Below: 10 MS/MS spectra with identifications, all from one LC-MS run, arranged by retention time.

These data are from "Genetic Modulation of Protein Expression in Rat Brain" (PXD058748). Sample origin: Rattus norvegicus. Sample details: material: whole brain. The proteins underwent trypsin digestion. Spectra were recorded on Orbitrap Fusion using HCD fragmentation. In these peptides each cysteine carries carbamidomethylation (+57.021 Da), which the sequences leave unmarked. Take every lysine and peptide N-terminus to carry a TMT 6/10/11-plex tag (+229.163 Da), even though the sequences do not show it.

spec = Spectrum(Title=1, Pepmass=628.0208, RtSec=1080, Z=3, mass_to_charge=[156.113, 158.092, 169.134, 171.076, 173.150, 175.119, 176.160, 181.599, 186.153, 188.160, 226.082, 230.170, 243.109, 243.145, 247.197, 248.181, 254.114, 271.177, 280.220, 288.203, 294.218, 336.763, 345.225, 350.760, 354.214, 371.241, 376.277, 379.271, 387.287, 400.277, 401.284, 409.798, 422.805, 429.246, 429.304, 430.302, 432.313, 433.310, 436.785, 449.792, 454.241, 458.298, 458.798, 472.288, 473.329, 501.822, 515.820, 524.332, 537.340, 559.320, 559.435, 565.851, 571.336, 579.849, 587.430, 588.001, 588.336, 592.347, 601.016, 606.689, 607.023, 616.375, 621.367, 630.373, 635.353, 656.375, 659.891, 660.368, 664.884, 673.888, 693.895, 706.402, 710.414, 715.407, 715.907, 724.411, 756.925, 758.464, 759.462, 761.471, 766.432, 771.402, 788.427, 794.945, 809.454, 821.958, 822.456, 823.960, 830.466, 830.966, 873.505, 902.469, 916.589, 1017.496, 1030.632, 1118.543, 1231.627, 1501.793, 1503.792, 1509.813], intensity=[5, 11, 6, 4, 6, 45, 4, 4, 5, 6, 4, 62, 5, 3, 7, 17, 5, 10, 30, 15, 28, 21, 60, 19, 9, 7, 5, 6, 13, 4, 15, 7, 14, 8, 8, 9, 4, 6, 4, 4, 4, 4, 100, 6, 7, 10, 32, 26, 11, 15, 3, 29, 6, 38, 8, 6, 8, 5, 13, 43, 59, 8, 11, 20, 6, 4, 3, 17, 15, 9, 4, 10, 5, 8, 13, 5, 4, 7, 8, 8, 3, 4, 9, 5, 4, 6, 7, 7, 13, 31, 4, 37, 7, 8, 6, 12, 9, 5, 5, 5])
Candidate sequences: {"KLTDNQTSTM[Oxidation]IR": "almost certain, 99%"}
Peak annotations: 175.119 y(1), 288.203 y(2), 587.430 b(1), 294.218 b(1)++, 350.760 b(2)++, 401.284 b(3)++, 916.589 b(4), 458.798 b(4)++, 1030.632 b(5), 515.820 b(5)++, 579.849 b(6)++, 630.373 b(7)++, 673.888 b(8)++, 724.411 b(9)++, 158.092 y(1)-NH3, 271.177 y(2)-NH3, 371.241 y(3)-CH4SO, 472.288 y(4)-CH4SO, 559.320 y(5)-CH4SO, 660.368 y(6)-CH4SO, 788.427 y(7)-CH4SO, 902.469 y(8)-CH4SO, 1017.496 y(9)-CH4SO, 1118.543 y(10)-CH4SO, 1231.627 y(11)-CH4SO, 449.792 b(4)-H2O++, 571.336 b(6)-NH3++, 621.367 b(7)-H2O++, 664.884 b(8)-H2O++, 715.407 b(9)-H2O++, 559.435 a(1), 606.689 precursor-CH4SO+++, 230.170 tag ion, 607.023 precursor-CH4SO+++ isotope

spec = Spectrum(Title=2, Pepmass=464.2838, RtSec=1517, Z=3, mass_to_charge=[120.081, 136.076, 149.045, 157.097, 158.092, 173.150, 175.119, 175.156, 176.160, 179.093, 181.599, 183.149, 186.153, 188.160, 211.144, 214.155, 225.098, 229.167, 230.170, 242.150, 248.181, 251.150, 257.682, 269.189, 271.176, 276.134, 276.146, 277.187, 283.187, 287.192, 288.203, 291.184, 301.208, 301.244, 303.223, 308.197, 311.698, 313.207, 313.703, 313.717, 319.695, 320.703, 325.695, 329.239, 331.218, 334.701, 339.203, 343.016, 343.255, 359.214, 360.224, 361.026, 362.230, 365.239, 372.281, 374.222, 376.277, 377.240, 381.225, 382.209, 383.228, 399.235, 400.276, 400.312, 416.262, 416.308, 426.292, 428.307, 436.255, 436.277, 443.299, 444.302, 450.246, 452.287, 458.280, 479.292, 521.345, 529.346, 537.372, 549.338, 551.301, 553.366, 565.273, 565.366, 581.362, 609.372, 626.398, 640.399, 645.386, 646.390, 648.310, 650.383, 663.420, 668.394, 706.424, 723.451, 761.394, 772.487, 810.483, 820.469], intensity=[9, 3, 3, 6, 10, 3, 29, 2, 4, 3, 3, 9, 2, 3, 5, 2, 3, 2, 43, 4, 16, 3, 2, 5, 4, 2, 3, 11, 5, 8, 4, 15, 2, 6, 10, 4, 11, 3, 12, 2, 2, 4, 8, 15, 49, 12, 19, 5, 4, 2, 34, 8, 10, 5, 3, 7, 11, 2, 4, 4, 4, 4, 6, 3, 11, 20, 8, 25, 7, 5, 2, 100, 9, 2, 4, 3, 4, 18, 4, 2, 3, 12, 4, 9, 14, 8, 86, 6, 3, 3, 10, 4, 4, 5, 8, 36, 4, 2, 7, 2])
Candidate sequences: {"TLHSPPLQLR": "almost certain, 99%"}
Peak annotations: 175.119 y(1), 288.203 y(2), 416.262 y(3), 529.346 y(4), 626.398 y(5), 313.703 y(5)++, 723.451 y(6), 362.230 y(6)++, 810.483 y(7), 331.218 b(1), 444.302 b(2), 581.362 b(3), 291.184 b(3)++, 668.394 b(4), 334.701 b(4)++, 383.228 b(5)++, 158.092 y(1)-NH3, 271.176 y(2)-NH3, 399.235 y(3)-NH3, 609.372 y(5)-NH3, 706.424 y(6)-NH3, 426.292 b(2)-H2O, 650.383 b(4)-H2O, 325.695 b(4)-H2O++, 374.222 b(5)-H2O++, 479.292 b(7)-H2O++, 303.223 a(1), 416.308 a(2), 553.366 a(3), 640.399 a(4), 458.280 precursor-H2O+++, 183.149 PL-CO internal, 211.144 PL internal, 214.155 LQ-CO internal, 225.098 HS internal, 242.150 LQ internal, 251.150 LH internal, 308.197 PPL internal, 339.203 PLQ internal, 436.255 PPLQ internal, 452.287 PLQL internal, 549.338 PPLQL internal, 230.170 tag ion

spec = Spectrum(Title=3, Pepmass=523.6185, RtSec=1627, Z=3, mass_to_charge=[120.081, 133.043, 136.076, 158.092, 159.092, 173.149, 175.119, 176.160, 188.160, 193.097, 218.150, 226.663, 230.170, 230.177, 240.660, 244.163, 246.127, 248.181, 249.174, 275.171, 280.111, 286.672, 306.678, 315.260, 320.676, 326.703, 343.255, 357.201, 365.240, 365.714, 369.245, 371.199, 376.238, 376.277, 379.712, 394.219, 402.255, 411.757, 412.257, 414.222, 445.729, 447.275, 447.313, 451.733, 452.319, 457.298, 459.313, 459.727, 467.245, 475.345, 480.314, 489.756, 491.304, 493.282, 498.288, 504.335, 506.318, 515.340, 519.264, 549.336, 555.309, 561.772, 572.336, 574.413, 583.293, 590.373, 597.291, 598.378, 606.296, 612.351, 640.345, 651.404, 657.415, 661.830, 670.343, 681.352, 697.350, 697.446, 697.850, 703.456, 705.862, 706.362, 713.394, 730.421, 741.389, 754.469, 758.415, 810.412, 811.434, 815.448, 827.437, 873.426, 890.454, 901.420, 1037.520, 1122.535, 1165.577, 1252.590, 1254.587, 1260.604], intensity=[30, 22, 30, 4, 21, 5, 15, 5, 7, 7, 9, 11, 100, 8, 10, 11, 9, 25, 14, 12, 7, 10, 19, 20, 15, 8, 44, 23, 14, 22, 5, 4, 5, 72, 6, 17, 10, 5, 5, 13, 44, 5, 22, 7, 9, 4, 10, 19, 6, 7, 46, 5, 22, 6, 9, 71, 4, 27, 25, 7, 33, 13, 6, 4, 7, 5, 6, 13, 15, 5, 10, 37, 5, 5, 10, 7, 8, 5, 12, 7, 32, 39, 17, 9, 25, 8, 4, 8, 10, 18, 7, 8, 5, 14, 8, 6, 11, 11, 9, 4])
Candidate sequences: {"REGWCFGAK": "almost certain, 99%"}
Peak annotations: 376.277 y(1), 447.313 y(2), 504.335 y(3), 651.404 y(4), 811.434 y(5), 572.336 b(3), 286.672 b(3)++, 758.415 b(4), 379.712 b(4)++, 459.727 b(5)++, 1122.535 b(7), 561.772 b(7)++, 597.291 b(8)++, 1165.577 y(8)-H2O, 583.293 y(8)-H2O++, 498.288 b(2)-NH3, 555.309 b(3)-NH3, 741.389 b(4)-NH3, 371.199 b(4)-NH3++, 901.420 b(5)-NH3, 730.421 a(4), 120.081 Imm-F, 133.043 Imm-C(cam), 159.092 Imm-W, 230.170 tag ion

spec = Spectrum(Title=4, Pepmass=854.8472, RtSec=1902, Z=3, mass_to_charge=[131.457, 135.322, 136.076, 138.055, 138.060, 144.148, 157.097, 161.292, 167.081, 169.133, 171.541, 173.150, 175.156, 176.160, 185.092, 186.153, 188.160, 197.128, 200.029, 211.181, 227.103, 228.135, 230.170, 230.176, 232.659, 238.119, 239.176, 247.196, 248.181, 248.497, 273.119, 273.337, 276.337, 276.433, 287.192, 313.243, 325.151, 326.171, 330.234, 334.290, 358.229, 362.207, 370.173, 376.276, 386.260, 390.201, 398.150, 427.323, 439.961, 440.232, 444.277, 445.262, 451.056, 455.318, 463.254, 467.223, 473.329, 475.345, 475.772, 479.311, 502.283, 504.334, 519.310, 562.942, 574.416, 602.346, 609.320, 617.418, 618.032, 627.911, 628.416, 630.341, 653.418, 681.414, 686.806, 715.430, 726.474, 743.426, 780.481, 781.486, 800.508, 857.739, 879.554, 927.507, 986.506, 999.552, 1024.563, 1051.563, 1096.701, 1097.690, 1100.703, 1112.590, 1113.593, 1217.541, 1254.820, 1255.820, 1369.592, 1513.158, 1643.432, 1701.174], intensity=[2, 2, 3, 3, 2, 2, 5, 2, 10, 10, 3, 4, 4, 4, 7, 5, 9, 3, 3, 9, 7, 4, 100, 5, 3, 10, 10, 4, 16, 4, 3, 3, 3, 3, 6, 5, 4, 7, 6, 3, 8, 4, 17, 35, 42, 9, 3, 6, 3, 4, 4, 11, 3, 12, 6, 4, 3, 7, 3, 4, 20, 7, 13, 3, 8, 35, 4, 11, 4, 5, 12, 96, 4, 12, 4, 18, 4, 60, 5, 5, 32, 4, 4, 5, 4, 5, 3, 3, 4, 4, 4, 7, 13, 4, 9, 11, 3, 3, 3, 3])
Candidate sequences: {"GASGQLPSANPVPKPEVVK": "almost certain, 99%"}
Peak annotations: 376.276 y(1), 475.345 y(2), 574.416 y(3), 800.508 y(5), 1254.820 y(7), 627.911 y(7)++, 287.192 b(1), 358.229 b(2), 445.262 b(3), 502.283 b(4), 630.341 b(5), 743.426 b(6), 927.507 b(8), 1112.590 b(10), 330.234 a(2), 602.346 a(5), 715.430 a(6), 273.119 SGQ internal, 326.171 PEV internal, 370.173 PSAN internal, 467.223 PSANP internal, 681.414 PKPE internal, 780.481 PKPEV internal, 879.554 PKPEVV internal, 230.170 tag ion, 1255.820 y(7) isotope

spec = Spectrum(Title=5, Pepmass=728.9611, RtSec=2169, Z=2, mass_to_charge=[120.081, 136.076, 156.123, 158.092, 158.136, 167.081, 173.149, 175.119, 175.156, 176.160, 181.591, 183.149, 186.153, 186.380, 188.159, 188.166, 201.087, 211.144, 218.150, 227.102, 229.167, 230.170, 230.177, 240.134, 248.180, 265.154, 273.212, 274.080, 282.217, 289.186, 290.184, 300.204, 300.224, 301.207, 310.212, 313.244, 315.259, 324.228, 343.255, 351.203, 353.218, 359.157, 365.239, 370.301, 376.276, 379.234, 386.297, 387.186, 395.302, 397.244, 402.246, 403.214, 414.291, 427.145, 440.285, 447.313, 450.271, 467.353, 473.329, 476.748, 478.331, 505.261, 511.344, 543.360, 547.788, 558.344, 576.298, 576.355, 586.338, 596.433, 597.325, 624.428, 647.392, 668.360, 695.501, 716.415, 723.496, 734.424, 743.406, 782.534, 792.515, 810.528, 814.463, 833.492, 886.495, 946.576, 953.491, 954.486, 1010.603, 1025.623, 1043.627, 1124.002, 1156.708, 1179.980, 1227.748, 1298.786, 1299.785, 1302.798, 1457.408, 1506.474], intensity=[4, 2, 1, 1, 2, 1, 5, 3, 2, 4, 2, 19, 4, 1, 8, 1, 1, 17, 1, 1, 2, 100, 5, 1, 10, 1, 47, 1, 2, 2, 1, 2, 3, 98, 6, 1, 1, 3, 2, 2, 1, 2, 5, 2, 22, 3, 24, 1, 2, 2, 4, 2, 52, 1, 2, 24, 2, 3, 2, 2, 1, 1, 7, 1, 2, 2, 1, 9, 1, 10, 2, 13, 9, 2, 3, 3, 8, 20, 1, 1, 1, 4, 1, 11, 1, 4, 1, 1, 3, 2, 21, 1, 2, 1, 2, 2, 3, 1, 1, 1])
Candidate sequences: {"ALPLVSAEAK": "almost certain, 99%"}
Peak annotations: 376.276 y(1), 447.313 y(2), 576.355 y(3), 647.392 y(4), 734.424 y(5), 833.492 y(6), 946.576 y(7), 1043.627 y(8), 1156.708 y(9), 301.207 b(1), 414.291 b(2), 511.344 b(3), 624.428 b(4), 723.496 b(5), 810.528 b(6), 1010.603 b(8), 558.344 y(3)-H2O, 716.415 y(5)-H2O, 1025.623 y(8)-H2O, 792.515 b(6)-H2O, 273.212 a(1), 386.297 a(2), 596.433 a(4), 695.501 a(5), 782.534 a(6), 183.149 LP-CO internal, 201.087 AE internal, 211.144 LP internal, 310.212 PLV internal, 324.228 LPL internal, 359.157 SAEA internal, 387.186 VSAE internal, 397.244 PLVS internal, 597.325 PLVSAE internal, 230.170 tag ion

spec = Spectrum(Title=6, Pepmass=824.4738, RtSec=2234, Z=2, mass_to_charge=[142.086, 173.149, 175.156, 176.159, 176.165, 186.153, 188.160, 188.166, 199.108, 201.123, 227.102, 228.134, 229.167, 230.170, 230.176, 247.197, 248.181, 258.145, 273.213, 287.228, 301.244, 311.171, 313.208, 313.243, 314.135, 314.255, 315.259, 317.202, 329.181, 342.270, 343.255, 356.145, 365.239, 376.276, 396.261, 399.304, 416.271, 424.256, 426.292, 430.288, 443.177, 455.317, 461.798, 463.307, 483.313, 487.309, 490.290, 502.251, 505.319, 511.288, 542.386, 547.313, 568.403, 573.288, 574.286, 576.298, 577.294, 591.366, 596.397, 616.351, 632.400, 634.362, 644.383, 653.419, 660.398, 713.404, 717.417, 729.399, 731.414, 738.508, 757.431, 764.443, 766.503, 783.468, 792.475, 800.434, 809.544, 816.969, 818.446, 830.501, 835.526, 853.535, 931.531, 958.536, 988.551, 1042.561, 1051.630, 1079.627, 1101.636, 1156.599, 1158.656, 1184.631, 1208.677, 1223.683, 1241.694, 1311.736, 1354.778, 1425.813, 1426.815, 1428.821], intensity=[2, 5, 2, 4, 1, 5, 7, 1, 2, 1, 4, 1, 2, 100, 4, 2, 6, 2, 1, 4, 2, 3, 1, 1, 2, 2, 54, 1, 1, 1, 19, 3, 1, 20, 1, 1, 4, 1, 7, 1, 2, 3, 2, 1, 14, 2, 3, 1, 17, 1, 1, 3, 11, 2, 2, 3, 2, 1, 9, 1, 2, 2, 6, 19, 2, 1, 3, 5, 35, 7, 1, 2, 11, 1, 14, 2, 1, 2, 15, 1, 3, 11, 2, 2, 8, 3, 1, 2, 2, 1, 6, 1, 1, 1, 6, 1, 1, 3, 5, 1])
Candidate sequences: {"IM[Oxidation]GLGLSPEEK": "almost certain, 99%"}
Peak annotations: 376.276 y(1), 505.319 y(2), 634.362 y(3), 731.414 y(4), 818.446 y(5), 931.531 y(6), 988.551 y(7), 1101.636 y(8), 1158.656 y(9), 343.255 b(1), 490.290 b(2), 547.313 b(3), 660.398 b(4), 717.417 b(5), 830.501 b(6), 487.309 y(2)-H2O, 616.351 y(3)-H2O, 713.404 y(4)-H2O, 800.434 y(5)-H2O, 1241.694 y(10)-CH4SO, 426.292 b(2)-CH4SO, 483.313 b(3)-CH4SO, 596.397 b(4)-CH4SO, 653.419 b(5)-CH4SO, 766.503 b(6)-CH4SO, 853.535 b(7)-CH4SO, 1079.627 b(9)-CH4SO, 1208.677 b(10)-CH4SO, 315.259 a(1), 632.400 a(4), 792.475 precursor-CH4SO++, 228.134 GLG internal, 258.145 GLS internal, 314.135 SPE internal, 356.145 PEE internal, 443.177 SPEE internal, 230.170 tag ion

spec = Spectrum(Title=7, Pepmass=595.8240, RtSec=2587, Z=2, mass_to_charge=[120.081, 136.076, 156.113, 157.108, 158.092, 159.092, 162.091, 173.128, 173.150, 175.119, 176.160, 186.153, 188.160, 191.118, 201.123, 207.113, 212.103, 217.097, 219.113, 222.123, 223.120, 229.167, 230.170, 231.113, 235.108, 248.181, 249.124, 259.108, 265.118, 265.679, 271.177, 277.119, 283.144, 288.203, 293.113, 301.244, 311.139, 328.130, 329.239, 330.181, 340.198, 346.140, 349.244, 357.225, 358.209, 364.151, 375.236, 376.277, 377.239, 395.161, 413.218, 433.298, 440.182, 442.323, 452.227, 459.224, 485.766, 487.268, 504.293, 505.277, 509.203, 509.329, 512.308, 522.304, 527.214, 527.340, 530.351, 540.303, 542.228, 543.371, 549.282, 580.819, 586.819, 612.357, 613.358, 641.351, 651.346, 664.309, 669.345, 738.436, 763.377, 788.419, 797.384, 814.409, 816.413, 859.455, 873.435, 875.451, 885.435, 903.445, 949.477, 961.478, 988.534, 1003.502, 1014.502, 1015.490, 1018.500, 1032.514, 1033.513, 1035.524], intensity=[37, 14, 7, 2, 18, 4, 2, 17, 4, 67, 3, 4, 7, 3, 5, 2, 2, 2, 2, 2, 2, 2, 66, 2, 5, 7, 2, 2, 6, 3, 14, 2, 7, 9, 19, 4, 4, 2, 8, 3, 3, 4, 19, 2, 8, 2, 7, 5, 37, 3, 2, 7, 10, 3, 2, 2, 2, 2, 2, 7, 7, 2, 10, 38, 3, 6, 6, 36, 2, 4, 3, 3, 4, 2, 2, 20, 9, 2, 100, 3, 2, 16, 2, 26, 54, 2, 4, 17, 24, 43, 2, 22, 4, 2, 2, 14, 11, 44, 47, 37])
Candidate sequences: {"FYEFSIR": "almost certain, 99%"}
Peak annotations: 175.119 y(1), 288.203 y(2), 375.236 y(3), 522.304 y(4), 651.346 y(5), 814.409 y(6), 377.239 b(1), 540.303 b(2), 669.345 b(3), 816.413 b(4), 903.445 b(5), 157.108 y(1)-H2O, 158.092 y(1)-NH3, 271.177 y(2)-NH3, 357.225 y(3)-H2O, 358.209 y(3)-NH3, 504.293 y(4)-H2O, 505.277 y(4)-NH3, 797.384 y(6)-NH3, 885.435 b(5)-H2O, 349.244 a(1), 512.308 a(2), 641.351 a(3), 788.419 a(4), 875.451 a(5), 586.819 precursor-H2O++, 173.128 SI-CO internal, 201.123 SI internal, 207.113 FS-CO internal, 217.097 FS-H2O internal, 235.108 FS internal, 249.124 EF-CO internal, 259.108 EF-H2O internal, 265.118 YE-CO internal, 277.119 EF internal, 293.113 YE internal, 346.140 EFS-H2O internal, 364.151 EFS internal, 440.182 YEF internal, 527.214 YEFS internal, 120.081 Imm-F, 136.076 Imm-Y, 230.170 tag ion

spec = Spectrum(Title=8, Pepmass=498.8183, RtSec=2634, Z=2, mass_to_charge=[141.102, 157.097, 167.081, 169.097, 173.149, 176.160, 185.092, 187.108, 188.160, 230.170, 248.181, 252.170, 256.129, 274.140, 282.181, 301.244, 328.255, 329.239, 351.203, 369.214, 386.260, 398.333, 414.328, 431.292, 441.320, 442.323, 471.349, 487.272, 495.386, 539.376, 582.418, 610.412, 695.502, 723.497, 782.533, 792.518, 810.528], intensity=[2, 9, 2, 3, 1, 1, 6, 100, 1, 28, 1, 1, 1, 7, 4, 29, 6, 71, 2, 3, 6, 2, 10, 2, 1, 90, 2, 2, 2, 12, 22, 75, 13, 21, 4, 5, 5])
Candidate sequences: {"VLPALSPA": "almost certain, 99%"}
Peak annotations: 187.108 y(2), 274.140 y(3), 329.239 b(1), 442.323 b(2), 539.376 b(3), 610.412 b(4), 723.497 b(5), 810.528 b(6), 169.097 y(2)-H2O, 256.129 y(3)-H2O, 369.214 y(4)-H2O, 792.518 b(6)-H2O, 301.244 a(1), 414.328 a(2), 582.418 a(4), 695.502 a(5), 782.533 a(6), 157.097 SP-CO internal, 167.081 SP-H2O internal, 185.092 SP internal, 282.181 LPA internal, 230.170 tag ion

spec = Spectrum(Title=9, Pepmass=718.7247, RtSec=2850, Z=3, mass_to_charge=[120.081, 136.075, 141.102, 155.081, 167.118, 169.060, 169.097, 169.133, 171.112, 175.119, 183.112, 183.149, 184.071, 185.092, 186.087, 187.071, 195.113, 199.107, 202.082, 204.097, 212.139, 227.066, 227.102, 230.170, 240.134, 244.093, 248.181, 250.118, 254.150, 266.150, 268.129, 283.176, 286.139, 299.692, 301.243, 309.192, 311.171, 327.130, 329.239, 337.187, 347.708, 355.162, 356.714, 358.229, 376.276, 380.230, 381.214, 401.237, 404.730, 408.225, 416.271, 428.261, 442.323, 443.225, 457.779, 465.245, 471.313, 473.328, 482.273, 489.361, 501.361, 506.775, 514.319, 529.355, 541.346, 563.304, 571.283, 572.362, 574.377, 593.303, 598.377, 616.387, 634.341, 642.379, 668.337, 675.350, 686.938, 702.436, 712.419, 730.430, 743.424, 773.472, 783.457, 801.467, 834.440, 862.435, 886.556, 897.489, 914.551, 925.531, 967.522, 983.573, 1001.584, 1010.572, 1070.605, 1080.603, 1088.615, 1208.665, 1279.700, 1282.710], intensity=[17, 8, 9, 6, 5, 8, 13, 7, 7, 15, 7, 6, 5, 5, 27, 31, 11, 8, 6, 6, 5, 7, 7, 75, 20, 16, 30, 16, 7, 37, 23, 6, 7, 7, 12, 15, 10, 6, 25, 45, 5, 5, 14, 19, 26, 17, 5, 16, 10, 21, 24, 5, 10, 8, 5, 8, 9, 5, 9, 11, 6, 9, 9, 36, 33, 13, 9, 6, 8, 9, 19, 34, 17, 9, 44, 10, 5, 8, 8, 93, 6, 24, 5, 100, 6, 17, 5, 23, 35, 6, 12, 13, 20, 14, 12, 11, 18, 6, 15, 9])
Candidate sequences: {"VSLSNALSSPTSLPPAAAGQG": "almost certain, 99%"}
Peak annotations: 204.097 y(2), 571.283 y(7), 668.337 y(8), 329.239 b(1), 416.271 b(2), 529.355 b(3), 616.387 b(4), 730.430 b(5), 801.467 b(6), 914.551 b(7), 1001.584 b(8), 1088.615 b(9), 186.087 y(2)-H2O, 187.071 y(2)-NH3, 244.093 y(3)-NH3, 598.377 b(4)-H2O, 712.419 b(5)-H2O, 783.457 b(6)-H2O, 983.573 b(8)-H2O, 1070.605 b(9)-H2O, 301.243 a(1), 501.361 a(3), 702.436 a(5), 773.472 a(6), 886.556 a(7), 240.134 PAA internal, 266.150 PPA internal, 268.129 SPT-H2O internal, 286.139 SPT internal, 311.171 PAAA internal, 337.187 PPAA internal, 408.225 PPAAA internal, 465.245 PPAAAG internal, 230.170 tag ion

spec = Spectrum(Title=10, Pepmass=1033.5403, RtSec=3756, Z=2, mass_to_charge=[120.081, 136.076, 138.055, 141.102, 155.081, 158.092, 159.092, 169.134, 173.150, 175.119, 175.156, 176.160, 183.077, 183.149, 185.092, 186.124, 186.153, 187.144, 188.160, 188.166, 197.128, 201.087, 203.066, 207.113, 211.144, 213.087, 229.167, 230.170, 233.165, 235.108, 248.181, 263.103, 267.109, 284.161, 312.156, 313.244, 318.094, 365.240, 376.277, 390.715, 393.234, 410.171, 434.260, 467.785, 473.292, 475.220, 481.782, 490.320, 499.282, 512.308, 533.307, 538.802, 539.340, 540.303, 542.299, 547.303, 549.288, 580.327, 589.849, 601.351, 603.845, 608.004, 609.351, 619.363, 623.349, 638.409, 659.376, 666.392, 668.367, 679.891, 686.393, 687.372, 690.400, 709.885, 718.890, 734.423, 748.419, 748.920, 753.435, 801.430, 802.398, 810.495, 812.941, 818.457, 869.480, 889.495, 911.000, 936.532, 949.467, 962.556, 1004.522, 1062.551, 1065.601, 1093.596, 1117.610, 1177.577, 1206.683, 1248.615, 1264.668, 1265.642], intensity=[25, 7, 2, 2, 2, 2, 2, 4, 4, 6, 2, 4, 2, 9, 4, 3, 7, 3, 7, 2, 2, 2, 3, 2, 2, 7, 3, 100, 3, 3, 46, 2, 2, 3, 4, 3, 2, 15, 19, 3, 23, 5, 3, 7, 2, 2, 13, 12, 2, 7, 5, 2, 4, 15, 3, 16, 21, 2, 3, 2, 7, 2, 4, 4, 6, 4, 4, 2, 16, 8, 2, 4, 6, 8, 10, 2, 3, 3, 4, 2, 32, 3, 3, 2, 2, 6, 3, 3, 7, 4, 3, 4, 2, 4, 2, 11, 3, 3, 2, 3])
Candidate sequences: {"YFFDFLDAQAENK": "almost certain, 99%"}
Peak annotations: 376.277 y(1), 490.320 y(2), 619.363 y(3), 690.400 y(4), 818.457 y(5), 889.495 y(6), 1004.522 y(7), 1117.610 y(8), 1264.668 y(9), 393.234 b(1), 540.303 b(2), 687.372 b(3), 802.398 b(4), 949.467 b(5), 1062.551 b(6), 1177.577 b(7), 1248.615 b(8), 473.292 y(2)-NH3, 601.351 y(3)-H2O, 801.430 y(5)-NH3, 365.240 a(1), 512.308 a(2), 659.376 a(3), 410.171 FFD internal, 120.081 Imm-F, 136.076 Imm-Y, 230.170 tag ion